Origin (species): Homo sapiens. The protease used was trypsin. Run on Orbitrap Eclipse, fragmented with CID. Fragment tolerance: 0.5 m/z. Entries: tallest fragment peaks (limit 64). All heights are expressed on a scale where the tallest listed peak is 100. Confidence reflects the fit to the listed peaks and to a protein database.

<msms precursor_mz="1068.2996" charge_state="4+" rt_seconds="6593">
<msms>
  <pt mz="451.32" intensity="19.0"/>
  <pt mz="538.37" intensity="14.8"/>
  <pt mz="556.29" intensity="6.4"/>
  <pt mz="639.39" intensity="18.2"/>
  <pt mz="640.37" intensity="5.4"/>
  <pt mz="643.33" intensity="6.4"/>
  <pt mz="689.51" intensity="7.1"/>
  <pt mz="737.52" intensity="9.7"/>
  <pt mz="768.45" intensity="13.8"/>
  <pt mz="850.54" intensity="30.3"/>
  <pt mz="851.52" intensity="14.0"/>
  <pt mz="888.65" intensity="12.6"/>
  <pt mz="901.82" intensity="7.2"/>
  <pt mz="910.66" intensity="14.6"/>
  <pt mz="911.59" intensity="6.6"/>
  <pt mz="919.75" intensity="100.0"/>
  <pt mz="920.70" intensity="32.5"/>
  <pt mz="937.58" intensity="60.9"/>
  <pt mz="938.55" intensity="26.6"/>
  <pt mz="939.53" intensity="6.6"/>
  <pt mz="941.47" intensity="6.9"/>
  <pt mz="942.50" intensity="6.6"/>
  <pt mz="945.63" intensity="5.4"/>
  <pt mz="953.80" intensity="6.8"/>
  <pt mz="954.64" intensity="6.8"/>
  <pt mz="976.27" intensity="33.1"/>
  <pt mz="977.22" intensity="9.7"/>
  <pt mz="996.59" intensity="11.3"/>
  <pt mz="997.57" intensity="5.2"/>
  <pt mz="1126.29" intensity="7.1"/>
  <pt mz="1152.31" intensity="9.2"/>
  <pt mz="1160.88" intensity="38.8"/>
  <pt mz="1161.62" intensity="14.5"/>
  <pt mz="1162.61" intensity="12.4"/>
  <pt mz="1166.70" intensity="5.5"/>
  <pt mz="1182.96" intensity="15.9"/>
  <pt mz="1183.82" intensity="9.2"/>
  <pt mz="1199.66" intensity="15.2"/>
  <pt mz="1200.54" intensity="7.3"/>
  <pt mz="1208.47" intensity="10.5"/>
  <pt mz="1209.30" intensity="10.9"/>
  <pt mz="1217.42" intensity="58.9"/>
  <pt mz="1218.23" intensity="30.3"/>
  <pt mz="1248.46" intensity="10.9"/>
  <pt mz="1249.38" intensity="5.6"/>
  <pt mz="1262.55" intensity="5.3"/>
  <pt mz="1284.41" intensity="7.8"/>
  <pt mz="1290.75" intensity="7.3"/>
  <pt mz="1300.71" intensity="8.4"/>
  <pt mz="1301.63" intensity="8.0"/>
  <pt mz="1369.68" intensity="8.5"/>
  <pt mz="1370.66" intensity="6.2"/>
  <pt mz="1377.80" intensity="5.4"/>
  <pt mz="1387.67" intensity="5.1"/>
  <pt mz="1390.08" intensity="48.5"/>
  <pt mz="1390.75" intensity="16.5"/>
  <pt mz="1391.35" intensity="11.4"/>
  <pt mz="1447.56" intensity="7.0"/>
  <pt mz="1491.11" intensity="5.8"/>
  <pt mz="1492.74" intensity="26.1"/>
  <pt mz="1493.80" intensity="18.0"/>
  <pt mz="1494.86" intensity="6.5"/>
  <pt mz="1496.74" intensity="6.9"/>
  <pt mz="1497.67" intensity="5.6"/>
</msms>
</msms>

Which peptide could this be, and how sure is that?
  [+304.2071]-VEGFLSPQQSDPDAMNLWIPSSSLAEGIDLETSK[+304.2071] (prob. 0.99)

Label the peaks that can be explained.
451.32: y1+, 538.37: y2+, 639.39: y3+, 640.37: y3+ 13C, 737.52: b4+, 768.45: y4+, 850.54: b5+, 851.52: b5+ 13C, 888.65: b14++, 919.75: y15++, 937.58: b6+, 938.55: b6+ 13C, 976.27: y16++, 996.59: y6+, 997.57: y6+ 13C, 1160.88: b18++, 1166.70: y8+, 1182.96: y19++, 1217.42: b19++, 1248.46: y20++, 1290.75: b9+, 1377.80: b10+, 1390.08: y23++, 1492.74: b11+, 1493.80: b11+ 13C

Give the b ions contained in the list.
b4, b5, b6, b9, b10, b11, b14, b18 and b19.

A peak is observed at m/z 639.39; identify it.
That's y3+ at m/z 639.39, in other words the last 3 residues (TSK), charge 1+.

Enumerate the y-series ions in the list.
y1, y2, y3, y4, y6, y8, y15, y16, y19, y20 and y23.